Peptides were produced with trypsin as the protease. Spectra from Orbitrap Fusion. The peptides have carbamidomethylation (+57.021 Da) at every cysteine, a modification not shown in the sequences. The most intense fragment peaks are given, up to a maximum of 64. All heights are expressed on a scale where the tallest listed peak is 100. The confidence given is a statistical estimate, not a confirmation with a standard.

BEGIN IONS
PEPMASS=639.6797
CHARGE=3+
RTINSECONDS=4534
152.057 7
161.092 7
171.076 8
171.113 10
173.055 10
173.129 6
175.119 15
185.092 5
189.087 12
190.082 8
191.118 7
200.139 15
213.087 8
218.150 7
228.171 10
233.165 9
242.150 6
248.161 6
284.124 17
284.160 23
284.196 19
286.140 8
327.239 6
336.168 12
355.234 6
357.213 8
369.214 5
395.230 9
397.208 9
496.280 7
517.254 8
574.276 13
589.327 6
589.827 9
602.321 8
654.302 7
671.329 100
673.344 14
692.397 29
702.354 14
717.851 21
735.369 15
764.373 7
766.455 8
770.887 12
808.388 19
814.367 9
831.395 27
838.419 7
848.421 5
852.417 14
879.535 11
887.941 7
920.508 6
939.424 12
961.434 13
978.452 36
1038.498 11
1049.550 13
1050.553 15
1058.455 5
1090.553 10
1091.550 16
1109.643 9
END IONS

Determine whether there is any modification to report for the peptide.
Modifications to report: none.

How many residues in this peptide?
18 residues long.

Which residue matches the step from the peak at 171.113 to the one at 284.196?
They sit 113.083 apart, and that matches leucine or isoleucine (L/I) (residue mass 113.084).

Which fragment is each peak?
175.12: y1
517.25: y4
574.28: y5
671.33: y6
336.17: y6++
808.39: y7
939.42: y8
1038.50: y9
717.85: y13++
171.11: b2
284.20: b3
355.23: b4
879.54: b9
1109.64: b11
654.30: y6-NH3
233.17: b5-H2O++
327.24: a4
242.15: int. GLA
284.12: int. PDA
397.21: int. PDAI

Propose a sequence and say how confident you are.
LGLAKPDAIVMHPGPMNR
Confidence: 0.99
Other possibilities: none

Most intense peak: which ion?
m/z 671.329 corresponds to y6, i.e. the last 6 residues (PGPMNR), charge 1+.

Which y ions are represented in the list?
y1, y4, y5, y6, y7, y8, y9 and y13.

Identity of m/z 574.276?
The peak at m/z 574.276 comes from y5, that is, the last 5 residues (GPMNR), charge 1+.